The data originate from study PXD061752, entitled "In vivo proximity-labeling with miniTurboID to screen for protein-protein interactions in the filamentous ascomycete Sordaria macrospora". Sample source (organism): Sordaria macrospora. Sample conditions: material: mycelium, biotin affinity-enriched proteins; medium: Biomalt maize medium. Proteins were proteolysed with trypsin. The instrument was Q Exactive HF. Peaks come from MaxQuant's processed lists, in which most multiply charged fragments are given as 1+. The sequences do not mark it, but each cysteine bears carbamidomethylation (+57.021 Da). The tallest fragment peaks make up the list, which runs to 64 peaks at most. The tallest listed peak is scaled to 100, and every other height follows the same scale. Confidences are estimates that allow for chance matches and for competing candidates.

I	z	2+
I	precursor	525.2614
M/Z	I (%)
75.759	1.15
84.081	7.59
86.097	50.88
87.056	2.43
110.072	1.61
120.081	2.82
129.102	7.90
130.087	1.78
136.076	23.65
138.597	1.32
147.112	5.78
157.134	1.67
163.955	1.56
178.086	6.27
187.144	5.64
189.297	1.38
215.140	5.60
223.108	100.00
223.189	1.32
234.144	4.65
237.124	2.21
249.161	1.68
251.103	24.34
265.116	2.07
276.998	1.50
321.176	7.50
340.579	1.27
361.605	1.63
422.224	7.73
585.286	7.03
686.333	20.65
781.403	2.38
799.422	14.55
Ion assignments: {"223.108": "a(2)", "86.097": "imm L/I", "251.103": "b(2)", "136.076": "imm Y", "686.333": "y(6)", "799.422": "y(7)", "129.102": "y(1)-H2O", "422.224": "y(4)", "84.081": "imm K-NH3", "321.176": "y(3)", "585.286": "y(5)", "147.112": "y(1)", "187.144": "IT-CO internal", "215.140": "IT internal", "234.144": "y(2)", "781.403": "y(7)-H2O", "237.124": "TY-CO internal", "265.116": "TY internal", "130.087": "y(1)-NH3"}
Likeliest peptide: SYITYTSSK (confidence 0.99)
PTMs: none
Calculated mass: 1048.5077 Da
Share of listed intensity explained: 92%
Bonds covered: 7 of 8
Protein match: Uncharacterized protein (SMACR_04420, A0A8S8ZRA8)
Residues: 171-179
Protein's organism: Sordaria macrospora
Residues whose order the peaks leave open: S1-Y2